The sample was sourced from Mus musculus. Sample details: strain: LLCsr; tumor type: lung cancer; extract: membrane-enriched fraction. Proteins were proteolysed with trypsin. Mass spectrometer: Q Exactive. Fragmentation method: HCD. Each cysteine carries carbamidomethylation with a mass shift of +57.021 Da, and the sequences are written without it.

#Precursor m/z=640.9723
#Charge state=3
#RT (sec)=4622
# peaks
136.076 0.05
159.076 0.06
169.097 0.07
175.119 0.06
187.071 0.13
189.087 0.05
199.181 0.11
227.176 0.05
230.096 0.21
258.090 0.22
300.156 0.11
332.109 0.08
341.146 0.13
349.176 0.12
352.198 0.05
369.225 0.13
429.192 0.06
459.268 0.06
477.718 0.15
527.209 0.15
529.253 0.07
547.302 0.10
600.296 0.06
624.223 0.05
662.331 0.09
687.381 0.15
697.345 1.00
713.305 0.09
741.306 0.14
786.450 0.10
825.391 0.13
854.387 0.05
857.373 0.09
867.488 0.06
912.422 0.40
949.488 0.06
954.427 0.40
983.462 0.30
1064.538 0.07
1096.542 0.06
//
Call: LLPAGDGEDVPCPACPPR - 90%
Modifications: only the fixed ones
Precursor error: +4.2 ppm
Backbone bonds with an ion: 8 of 17
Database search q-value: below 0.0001
Protein match: Choline/ethanolamine transporter FLVCR1 (Flvcr1, B2RXV4)
Residues whose order the peaks leave open: P3-V10
Peak assignments:
169.097	int(PA)
175.119	y1
199.181	a2
227.176	b2
230.096	int(PC-28)
258.090	int(PC)
341.146	int(PAGD)
349.176	y6(2+)
352.198	y3-17
369.225	y3
429.192	y7(2+)
477.718	y8(2+)
527.209	int(PAGDGE)
529.253	y4
600.296	y5
697.345	y6
857.373	y7
954.427	y8
Likely co-fragmented peptide: GELASYDMQLR/2 at m/z 641.81, with b2 187.071, b3 300.156, y4 547.302, y5 662.331, y6 825.391, y7 912.422, y8 983.462, y9 1096.542